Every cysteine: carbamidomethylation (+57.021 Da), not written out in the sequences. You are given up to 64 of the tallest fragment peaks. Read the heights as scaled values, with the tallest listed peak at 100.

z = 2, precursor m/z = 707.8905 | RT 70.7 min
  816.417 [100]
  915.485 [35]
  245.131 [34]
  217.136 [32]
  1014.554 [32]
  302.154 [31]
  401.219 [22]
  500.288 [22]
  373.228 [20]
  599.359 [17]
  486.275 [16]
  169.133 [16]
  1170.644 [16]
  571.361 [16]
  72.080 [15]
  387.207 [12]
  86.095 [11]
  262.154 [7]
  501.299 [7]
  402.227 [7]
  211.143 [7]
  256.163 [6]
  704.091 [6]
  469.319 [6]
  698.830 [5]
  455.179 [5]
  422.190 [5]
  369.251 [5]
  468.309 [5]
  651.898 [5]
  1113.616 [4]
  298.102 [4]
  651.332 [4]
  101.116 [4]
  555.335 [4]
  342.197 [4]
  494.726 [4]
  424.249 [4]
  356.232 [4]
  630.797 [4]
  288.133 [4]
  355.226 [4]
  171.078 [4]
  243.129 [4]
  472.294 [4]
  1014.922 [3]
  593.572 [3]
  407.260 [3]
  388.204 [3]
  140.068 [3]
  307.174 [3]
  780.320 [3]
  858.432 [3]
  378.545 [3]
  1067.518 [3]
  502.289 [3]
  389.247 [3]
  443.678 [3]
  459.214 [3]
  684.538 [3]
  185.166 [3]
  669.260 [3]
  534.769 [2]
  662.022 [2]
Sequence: IMGVVVPQIESSR
Match confidence: 99%
Molecular formula: C61H107N17O19S | Calculated mass: 1413.7650 Da | Precursor mass error: +1.0 ppm | Share of listed intensity explained: 67% | Cleavages seen: 5 of 12 | Source protein: A-type ATP synthase subunit D (atpD, I3R1D4) | Taxon: Haloferax mediterranei | Neutral mass: 1413.766 Da | Specificity: one end was not made by the enzyme | Stretches of unproven order: I1-M2, P7-R13
Assigned peaks: 816.417 [y7]; 915.485 [y8]; 245.131 [b2]; 217.136 [a2]; 1014.554 [y9]; 302.154 [b3]; 401.219 [b4]; 500.288 [b5]; 373.228 [a4]; 599.359 [b6]; 1170.644 [y11]; 571.361 [a6]; 72.080 [imm. V]; 387.207 [int MGVV]; 86.095 [imm. L/I]; 256.163 [int GVV]; 1113.616 [y10]; 472.294 [a5]

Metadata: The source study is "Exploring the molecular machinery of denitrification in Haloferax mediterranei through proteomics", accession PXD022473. The sample material stems from Haloferax mediterranei ATCC 33500. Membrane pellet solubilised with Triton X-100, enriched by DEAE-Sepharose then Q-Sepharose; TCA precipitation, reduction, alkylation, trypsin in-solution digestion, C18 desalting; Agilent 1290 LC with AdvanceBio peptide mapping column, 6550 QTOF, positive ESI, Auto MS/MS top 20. Sample conditions: strain: R-4 (ATCC 33500); material: membrane fraction (detergent micelles); genotype: wild type; treatment: anaerobic with 50 mM nitrate (denitrifying); time: 6 days anaerobic incubation; medium: 20% salt water with 0.5% yeast extract; extract: Triton X-100 solubilised membrane proteins; method: reversed-phase peptide LC, positive ESI QTOF, Auto MS/MS. Proteolysis was carried out with trypsin. Fragmentation used: CID.